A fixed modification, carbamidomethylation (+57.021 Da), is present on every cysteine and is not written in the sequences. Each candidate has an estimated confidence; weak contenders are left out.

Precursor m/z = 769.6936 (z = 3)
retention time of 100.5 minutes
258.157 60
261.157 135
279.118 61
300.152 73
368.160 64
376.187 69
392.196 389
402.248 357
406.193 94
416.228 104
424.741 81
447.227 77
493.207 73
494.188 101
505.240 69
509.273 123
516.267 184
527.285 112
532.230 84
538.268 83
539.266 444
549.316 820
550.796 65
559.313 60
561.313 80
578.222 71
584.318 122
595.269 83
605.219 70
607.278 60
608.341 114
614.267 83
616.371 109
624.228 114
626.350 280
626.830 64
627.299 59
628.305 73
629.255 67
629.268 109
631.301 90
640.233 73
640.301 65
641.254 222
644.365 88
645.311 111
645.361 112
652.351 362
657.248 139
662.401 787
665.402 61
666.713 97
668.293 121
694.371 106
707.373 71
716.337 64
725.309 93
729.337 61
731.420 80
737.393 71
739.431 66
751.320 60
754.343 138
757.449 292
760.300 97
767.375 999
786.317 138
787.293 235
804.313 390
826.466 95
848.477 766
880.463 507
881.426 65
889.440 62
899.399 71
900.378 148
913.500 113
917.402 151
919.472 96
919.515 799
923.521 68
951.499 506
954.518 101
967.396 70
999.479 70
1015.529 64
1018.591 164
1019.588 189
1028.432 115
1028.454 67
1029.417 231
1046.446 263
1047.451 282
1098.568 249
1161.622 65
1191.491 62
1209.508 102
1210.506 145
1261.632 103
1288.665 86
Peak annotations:
261.157	y2
392.196	y3
539.266	y4
652.351	y5
767.375	y6
880.463	y7
951.499	y8
1098.568	y9
1261.632	y10
494.188	b4
657.248	b5
804.313	b6
917.402	b7
1046.446	b8
1209.508	b9
640.233	b5-17
786.317	b6-18
787.293	b6-17
899.399	b7-18
900.378	b7-17
1028.432	b8-18
1029.417	b8-17
1191.491	b9-18
629.255	a5
376.187	int(DLF)
447.227	int(FALD)
1047.451	b8 M+1
1210.506	b9 M+1
Peptide candidates:
1) YNTDYFIEYFALDLFMNK, confident
Modified residues: none
Formula: C111H151N21O31S
Monoisotopic mass: 2306.0606 Da
Matched intensity: 40%
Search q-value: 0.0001
Protein match: Succinate dehydrogenase [ubiquinone] flavoprotein subunit, mitochondrial (XAT740_LOCUS10150, A0A814CG33)
Measured neutral mass: 2306.059 Da

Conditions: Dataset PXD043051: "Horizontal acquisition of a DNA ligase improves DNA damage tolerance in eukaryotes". Origin (species): Adineta vaga. Sample details: material: whole animal soluble protein extract. The protein sample was treated with trypsin for digestion. These spectra were measured on timsTOF Pro.